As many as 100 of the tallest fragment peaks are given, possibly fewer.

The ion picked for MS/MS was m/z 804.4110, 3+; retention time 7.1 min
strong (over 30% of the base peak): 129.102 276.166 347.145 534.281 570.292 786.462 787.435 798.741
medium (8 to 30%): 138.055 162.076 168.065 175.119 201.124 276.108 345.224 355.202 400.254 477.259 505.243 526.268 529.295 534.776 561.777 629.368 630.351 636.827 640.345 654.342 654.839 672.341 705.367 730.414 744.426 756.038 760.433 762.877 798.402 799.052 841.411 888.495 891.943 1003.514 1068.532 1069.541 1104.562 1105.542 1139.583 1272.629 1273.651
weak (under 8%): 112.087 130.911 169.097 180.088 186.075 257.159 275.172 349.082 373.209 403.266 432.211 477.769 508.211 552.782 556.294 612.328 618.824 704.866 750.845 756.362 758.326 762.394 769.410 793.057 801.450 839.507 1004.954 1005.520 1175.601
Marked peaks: 275.172 (y2+ +QK), 403.266 (y3+ +K), 629.368 (y5+ +PE), 730.414 (y6+ +T), 801.450 (y7+ +A), 888.495 (y8+ +S), 1003.514 (y9+ +D), 1104.562 (y10+ +T), 552.782 (y10++), 1175.601 (y11+ +A), 1272.629 (y12+ +P), 636.827 (y12++), 672.341 (y13++ +A), 640.345 (b5+), 477.259 (b8++ +KGQ), 1068.532 (b9+ +D), 534.776 (b9++), 1139.583 (b10+ +A), 570.292 (b10++), 618.824 (b11++ +P), 654.342 (b12++ +A), 704.866 (b13++ +T), 841.411 (b16++ +DSA), 891.943 (b17++ +T), 129.102 (y1-H2O+), 612.328 (y5-NH3+), 526.268 (b9-NH3++), 561.777 (b10-NH3++), 798.402 (p-H2O+++), 798.741 (p-NH3+++), 355.202 (int. KPE), 112.087 (Imm-R-NH3), 654.839 (b12++ 13C), 705.367 (b13++ 13C)
Best hit: RKPEEKGQDAPATDSATPEKQK - 99%
Monoisotopic mass: 2410.2088 Da | Explained intensity: 41% | Cleavages seen: 13 of 21 | Measured neutral mass: 2410.211 Da | Residues the ladder does not order: R1-E5, K6-Q8, P18-E19, Q21-K22

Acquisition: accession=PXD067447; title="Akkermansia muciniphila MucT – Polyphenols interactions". Derived from Akkermansia muciniphila ATCC BAA-835. Conditions of this sample: strain: MucT (ATCC BAA-835); material: cells; medium: basal medium; treatment: vehicle control; time: 21 h. Protease used: trypsin. Instrument: Orbitrap Exploris 480, HCD.